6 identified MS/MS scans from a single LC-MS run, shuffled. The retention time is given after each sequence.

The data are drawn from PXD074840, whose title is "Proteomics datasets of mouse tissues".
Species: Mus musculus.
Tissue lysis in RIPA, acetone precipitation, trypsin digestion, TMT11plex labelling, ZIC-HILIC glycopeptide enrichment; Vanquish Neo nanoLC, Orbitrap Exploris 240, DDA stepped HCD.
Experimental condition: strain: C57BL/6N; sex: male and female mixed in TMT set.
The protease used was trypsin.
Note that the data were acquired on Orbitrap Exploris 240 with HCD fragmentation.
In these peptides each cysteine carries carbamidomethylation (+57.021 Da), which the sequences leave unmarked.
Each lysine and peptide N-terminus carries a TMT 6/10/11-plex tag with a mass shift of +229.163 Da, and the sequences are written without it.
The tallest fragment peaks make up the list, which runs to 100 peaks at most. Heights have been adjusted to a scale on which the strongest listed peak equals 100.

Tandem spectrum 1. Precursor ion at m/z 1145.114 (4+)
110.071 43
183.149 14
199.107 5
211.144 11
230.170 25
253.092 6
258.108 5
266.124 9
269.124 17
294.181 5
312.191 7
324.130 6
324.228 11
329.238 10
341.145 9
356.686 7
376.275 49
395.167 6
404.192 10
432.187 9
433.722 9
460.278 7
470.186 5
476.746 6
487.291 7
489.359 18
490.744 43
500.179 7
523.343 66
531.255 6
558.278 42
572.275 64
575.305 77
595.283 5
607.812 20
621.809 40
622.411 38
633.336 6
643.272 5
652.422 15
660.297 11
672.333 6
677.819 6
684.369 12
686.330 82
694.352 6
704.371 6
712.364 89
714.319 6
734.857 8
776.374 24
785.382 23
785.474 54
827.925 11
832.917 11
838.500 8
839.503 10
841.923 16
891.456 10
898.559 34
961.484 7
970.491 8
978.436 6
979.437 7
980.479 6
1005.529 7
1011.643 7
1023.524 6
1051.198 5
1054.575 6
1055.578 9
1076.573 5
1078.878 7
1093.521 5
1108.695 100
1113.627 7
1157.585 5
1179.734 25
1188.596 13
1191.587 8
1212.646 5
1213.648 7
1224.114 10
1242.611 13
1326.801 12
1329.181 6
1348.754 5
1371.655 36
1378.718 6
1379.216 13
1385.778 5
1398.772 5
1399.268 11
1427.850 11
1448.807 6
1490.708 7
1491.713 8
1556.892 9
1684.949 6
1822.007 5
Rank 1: VMDHPGNYVEPTIVTGLAHDAPIVHQETFAPILYVFK [confident, 99%]
Peak assignments:
110.071 Imm-H
183.149 internal PI-CO
199.107 internal PT
211.144 internal PI
230.170 tag ion
253.092 internal DH
258.108 internal QE
266.124 internal HQ
269.124 internal PGN
294.181 internal PTI-H2O
312.191 internal PTI
324.130 internal AHD
324.228 internal PIL
329.238 b(1)
356.686 b(4)++
376.275 y(1)
395.167 internal HQE
432.187 internal PGNY
433.722 b(6)++
460.278 b(2)
487.291 internal PILY
490.744 b(7)++
523.343 y(2)
531.255 internal PGNYV
572.275 b(8)++
575.305 b(3)
621.809 b(9)++
622.411 y(3)
660.297 internal PGNYVE
677.819 b(10)-NH3++
684.369 a(4)
686.330 b(10)++
694.352 b(4)-H2O
704.371 internal PIVHQE
712.364 b(4)
734.857 b(11)++
776.374 b(12)-H2O++
785.382 b(12)++
785.474 y(4)
832.917 b(13)-H2O++
841.923 b(13)++
891.456 b(14)++
898.559 y(5)
961.484 b(16)-H2O++
970.491 b(16)++
980.479 b(7)
1011.643 y(6)
1108.695 y(7)
1179.734 y(8)
1188.596 b(20)++
1224.114 b(21)++
1242.611 b(9)
1326.801 y(9)
1329.181 b(23)++
1371.655 b(10)
1378.718 b(24)++
1379.216 b(24)++ iso1
1398.772 y(23)++
1399.268 y(23)++ iso1
1427.850 y(10)
1556.892 y(11)
1684.949 y(12)
1822.007 y(13)
Recorded at 80.1 min

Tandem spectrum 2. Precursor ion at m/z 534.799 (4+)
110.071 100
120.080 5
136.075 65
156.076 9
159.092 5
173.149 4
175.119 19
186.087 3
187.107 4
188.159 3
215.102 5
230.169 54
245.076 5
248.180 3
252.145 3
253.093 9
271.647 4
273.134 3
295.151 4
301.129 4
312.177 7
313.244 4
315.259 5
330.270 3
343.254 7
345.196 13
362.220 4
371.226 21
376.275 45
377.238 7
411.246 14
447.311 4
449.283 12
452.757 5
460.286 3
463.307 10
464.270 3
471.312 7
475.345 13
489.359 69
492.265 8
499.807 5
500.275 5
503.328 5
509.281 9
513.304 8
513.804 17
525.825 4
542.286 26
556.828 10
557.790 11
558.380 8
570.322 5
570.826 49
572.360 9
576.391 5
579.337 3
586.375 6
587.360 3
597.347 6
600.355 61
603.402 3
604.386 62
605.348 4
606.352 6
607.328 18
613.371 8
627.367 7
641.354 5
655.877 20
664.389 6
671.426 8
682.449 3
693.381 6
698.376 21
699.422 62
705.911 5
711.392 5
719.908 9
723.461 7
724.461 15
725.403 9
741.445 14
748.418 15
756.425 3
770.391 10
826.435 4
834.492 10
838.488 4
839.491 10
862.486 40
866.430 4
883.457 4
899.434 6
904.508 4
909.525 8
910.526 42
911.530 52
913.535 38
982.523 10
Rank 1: FYKENLGQGVMVHR [confident, 99%]
Peak assignments:
110.071 Imm-H
120.080 Imm-F
136.075 Imm-Y
175.119 y(1)
230.169 tag ion
271.647 y(4)++
295.151 y(2)-NH3
312.177 y(2)
377.238 b(1)
411.246 y(3)
449.283 b(3)++
513.804 b(4)++
542.286 y(4)
570.826 b(5)++
627.367 b(6)++
641.354 y(5)
655.877 b(7)++
698.376 y(6)
711.392 b(8)-NH3++
719.908 b(8)++
748.418 b(9)++
826.435 y(7)
866.430 y(8)-NH3
883.457 y(8)
Recorded at 43.9 min

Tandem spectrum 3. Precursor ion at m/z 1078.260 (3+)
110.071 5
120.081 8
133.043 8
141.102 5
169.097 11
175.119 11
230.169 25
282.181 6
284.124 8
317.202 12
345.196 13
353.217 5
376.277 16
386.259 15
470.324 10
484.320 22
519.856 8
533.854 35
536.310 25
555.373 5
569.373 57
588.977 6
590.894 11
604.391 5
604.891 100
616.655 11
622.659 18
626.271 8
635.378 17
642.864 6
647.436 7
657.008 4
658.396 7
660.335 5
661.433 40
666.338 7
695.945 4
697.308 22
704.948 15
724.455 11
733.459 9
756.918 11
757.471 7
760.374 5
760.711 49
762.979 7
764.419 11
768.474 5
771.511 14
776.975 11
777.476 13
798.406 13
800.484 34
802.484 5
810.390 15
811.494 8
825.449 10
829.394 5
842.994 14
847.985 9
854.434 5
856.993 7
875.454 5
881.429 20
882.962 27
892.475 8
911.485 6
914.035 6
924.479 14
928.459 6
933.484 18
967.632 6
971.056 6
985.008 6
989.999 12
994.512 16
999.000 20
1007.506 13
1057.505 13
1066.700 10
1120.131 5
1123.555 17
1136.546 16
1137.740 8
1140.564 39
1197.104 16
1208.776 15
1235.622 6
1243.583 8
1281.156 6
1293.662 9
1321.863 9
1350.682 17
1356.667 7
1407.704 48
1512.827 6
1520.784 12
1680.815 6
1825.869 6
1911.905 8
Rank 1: SPKPVVAAISGSCLGGGLELAIACQYR [confident, 99%]
Peak assignments:
133.043 Imm-C(cam)
175.119 y(1)
230.169 tag ion
317.202 b(1)
386.259 b(3)++
484.320 b(5)++
533.854 b(6)++
569.373 b(7)++
604.891 b(8)++
626.271 y(4)
661.433 b(9)++
695.945 b(10)-H2O++
697.308 y(5)
704.948 b(10)++
724.455 b(11)-H2O++
733.459 b(11)++
771.511 b(3)
776.975 b(12)++
777.476 b(12)++ iso1
810.390 y(6)
847.985 b(13)-H2O++
856.993 b(13)++
881.429 y(7)
967.632 b(5)
994.512 y(8)
1066.700 b(6)
1120.131 b(19)++
1123.555 y(9)
1137.740 b(7)
1208.776 b(8)
1293.662 y(11)
1321.863 b(9)
1350.682 y(12)
1407.704 y(13)
1520.784 y(14)
1680.815 y(15)
1911.905 y(18)
Likely also present: KAHCLSEVEHDTMPADLPAIAADFVEDQEVCK (4+, m/z 1079.05): y(1) 376.277, y(3) 635.378, y(4) 764.419, y(5) 892.475, y(6) 1007.506, y(7) 1136.546, b(9) 1512.827
Recorded at 68.8 min

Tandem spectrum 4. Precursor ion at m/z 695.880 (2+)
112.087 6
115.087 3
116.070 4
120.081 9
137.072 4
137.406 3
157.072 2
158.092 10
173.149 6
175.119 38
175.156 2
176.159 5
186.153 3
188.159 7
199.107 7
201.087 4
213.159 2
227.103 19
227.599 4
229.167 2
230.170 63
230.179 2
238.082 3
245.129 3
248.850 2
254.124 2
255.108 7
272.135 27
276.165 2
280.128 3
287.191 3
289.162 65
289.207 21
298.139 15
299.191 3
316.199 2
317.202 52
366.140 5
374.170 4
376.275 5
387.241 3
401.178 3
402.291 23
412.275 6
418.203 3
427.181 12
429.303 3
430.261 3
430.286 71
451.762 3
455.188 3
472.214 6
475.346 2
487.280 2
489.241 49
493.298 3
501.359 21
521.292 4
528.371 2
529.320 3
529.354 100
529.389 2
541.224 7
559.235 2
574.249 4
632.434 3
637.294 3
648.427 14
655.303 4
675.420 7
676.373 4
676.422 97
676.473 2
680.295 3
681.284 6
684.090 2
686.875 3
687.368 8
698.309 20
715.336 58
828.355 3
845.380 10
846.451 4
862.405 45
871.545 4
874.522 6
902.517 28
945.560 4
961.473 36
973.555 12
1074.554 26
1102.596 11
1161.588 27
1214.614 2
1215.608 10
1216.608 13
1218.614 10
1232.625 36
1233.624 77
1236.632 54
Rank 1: SLVFPEAENR [confident, 99%]
Peak assignments:
112.087 Imm-R-NH3
120.081 Imm-F
158.092 y(1)-NH3
175.119 y(1)
199.107 internal PE-CO
201.087 internal EA
213.159 internal LV
227.103 internal PE
230.170 tag ion
245.129 internal FP
272.135 y(2)-NH3
280.128 internal PEA-H2O
289.162 y(2)
289.207 a(1)
298.139 internal PEA
317.202 b(1)
374.170 internal FPE
401.178 y(3)-NH3
402.291 a(2)
412.275 b(2)-H2O
418.203 y(3)
427.181 internal PEAE
430.286 b(2)
472.214 y(4)-NH3
489.241 y(4)
501.359 a(3)
529.354 b(3)
541.224 internal PEAEN
648.427 a(4)
676.422 b(4)
686.875 precursor-H2O++
687.368 precursor-NH3++
698.309 y(6)-NH3
715.336 y(6)
845.380 y(7)-NH3
862.405 y(7)
874.522 a(6)
902.517 b(6)
945.560 a(7)
961.473 y(8)
973.555 b(7)
1074.554 y(9)
1102.596 b(8)
Likely also present: GSFPVEAVK (2+, m/z 696.42): y(1) 376.275, y(2) 475.346, b(3) 521.292, y(4) 675.420, b(6) 846.451, y(6) 871.545
Recorded at 46.1 min

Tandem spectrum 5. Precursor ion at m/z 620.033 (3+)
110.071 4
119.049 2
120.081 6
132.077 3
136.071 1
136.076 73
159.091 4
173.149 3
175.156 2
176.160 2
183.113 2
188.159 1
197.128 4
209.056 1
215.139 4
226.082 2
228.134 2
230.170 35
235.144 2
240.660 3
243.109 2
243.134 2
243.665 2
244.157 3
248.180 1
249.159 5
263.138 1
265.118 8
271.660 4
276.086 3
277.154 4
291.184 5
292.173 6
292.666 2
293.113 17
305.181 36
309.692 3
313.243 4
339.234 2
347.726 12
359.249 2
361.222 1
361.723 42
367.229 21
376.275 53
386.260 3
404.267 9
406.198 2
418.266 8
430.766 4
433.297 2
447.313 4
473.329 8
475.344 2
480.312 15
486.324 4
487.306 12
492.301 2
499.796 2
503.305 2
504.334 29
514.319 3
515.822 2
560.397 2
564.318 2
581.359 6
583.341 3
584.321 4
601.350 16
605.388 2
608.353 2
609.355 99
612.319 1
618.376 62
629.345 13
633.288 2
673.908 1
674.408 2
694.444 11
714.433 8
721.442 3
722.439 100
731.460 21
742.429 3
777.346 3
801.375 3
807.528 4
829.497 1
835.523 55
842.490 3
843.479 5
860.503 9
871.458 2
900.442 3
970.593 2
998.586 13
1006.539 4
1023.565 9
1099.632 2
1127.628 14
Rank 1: HLEIIYEINQK [confident, 99%]
Peak assignments:
110.071 Imm-H
136.076 Imm-Y
215.139 internal LE-CO
228.134 internal IN
230.170 tag ion
240.660 b(2)++
243.109 internal NQ
243.134 internal LE
244.157 y(2)-NH3++
249.159 internal IY-CO
265.118 internal YE-CO
277.154 internal IY
293.113 internal YE
305.181 b(3)++
309.692 y(3)++
339.234 a(1)
359.249 y(1)-NH3
361.723 b(4)++
367.229 b(1)
376.275 y(1)
406.198 internal IYE
418.266 b(5)++
480.312 b(2)
486.324 y(2)-H2O
487.306 y(2)-NH3
499.796 b(6)++
504.334 y(2)
564.318 b(7)++
581.359 a(3)
601.350 y(3)-NH3
609.355 b(3)
618.376 y(3)
694.444 a(4)
714.433 y(4)-NH3
722.439 b(4)
731.460 y(4)
807.528 a(5)
835.523 b(5)
842.490 y(5)-H2O
843.479 y(5)-NH3
860.503 y(5)
970.593 a(6)
998.586 b(6)
1006.539 y(6)-NH3
1023.565 y(6)
1099.632 a(7)
1127.628 b(7)
Recorded at 53.0 min

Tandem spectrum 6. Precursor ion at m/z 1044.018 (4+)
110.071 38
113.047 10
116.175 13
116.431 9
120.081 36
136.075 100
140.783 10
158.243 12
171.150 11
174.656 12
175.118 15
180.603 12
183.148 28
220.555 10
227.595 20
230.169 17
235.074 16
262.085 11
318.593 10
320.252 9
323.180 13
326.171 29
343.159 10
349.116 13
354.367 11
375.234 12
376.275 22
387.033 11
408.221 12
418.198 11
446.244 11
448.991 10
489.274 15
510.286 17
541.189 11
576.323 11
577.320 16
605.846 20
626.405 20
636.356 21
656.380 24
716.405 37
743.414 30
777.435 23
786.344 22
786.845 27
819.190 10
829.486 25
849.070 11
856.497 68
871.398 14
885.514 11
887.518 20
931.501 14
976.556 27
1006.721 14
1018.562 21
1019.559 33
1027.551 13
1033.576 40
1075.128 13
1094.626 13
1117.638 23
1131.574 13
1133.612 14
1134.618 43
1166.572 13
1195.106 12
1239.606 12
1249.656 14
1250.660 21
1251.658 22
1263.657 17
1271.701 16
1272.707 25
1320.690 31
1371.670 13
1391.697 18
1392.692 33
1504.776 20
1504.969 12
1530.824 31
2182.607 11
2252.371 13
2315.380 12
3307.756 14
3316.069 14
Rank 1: ESPLSLYNEELVSM[Oxidation]NVQGDYEPIDATGFININSLR [confident, 98%]
Peak assignments:
120.081 Imm-F
136.075 Imm-Y
175.118 y(1)
230.169 tag ion
326.171 internal PID
349.116 internal SM[Oxidation]N
375.234 y(3)
446.244 b(2)
489.274 y(4)
656.380 b(4)
716.405 y(6)
743.414 b(5)
829.486 y(7)
856.497 b(6)
976.556 y(8)
1019.559 b(7)
1033.576 y(9)
1133.612 b(8)
1134.618 y(10)
1320.690 y(12)
1391.697 b(10)
1504.776 b(11)
1530.824 y(14)
Recorded at 80.0 min